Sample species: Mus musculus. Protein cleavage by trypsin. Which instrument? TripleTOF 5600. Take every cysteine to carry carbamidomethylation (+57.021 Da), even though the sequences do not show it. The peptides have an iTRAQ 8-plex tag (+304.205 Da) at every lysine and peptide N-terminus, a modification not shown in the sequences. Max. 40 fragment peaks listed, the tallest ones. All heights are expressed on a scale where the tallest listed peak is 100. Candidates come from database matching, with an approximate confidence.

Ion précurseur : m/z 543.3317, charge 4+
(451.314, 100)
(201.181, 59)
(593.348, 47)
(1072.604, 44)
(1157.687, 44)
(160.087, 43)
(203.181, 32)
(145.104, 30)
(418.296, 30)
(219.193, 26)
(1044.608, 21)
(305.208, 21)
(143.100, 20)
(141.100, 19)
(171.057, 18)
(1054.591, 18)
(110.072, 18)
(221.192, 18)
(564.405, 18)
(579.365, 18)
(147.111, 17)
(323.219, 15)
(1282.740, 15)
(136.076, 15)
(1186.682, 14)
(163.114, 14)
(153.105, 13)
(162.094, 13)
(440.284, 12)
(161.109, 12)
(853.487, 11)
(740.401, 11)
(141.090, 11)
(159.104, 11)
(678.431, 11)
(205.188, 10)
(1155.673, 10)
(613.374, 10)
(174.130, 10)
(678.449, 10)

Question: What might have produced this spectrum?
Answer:
1) IEGRPGASLPPLNLK - very high

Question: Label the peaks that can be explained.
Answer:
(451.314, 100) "y_1"
(201.181, 59) "unassigned"
(593.348, 47) "b_9++"
(1072.604, 44) "b_8"
(1157.687, 44) "unassigned"
(160.087, 43) "unassigned"
(203.181, 32) "unassigned"
(145.104, 30) "unassigned"
(418.296, 30) "b_1"
(219.193, 26) "unassigned"
(1044.608, 21) "a_8"
(305.208, 21) "unassigned"
(143.100, 20) "unassigned"
(141.100, 19) "unassigned"
(171.057, 18) "unassigned"
(1054.591, 18) "b_8-H2O"
(110.072, 18) "unassigned"
(221.192, 18) "unassigned"
(564.405, 18) "y_2"
(579.365, 18) "unassigned"
(147.111, 17) "unassigned"
(323.219, 15) "unassigned"
(1282.740, 15) "b_10"
(136.076, 15) "unassigned"
(1186.682, 14) "unassigned"
(163.114, 14) "unassigned"
(153.105, 13) "unassigned"
(162.094, 13) "unassigned"
(440.284, 12) "unassigned"
(161.109, 12) "unassigned"
(853.487, 11) "unassigned"
(740.401, 11) "unassigned"
(141.090, 11) "unassigned"
(159.104, 11) "unassigned"
(678.431, 11) "unassigned"
(205.188, 10) "unassigned"
(1155.673, 10) "unassigned"
(613.374, 10) "unassigned"
(174.130, 10) "unassigned"
(678.449, 10) "y_3"

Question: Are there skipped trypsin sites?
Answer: Missed cleavages: none.

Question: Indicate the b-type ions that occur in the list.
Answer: b1, b8, b9 and b10.

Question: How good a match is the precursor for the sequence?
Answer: The calculated m/z equals 543.3347; accordingly, the error equals -5.4 ppm.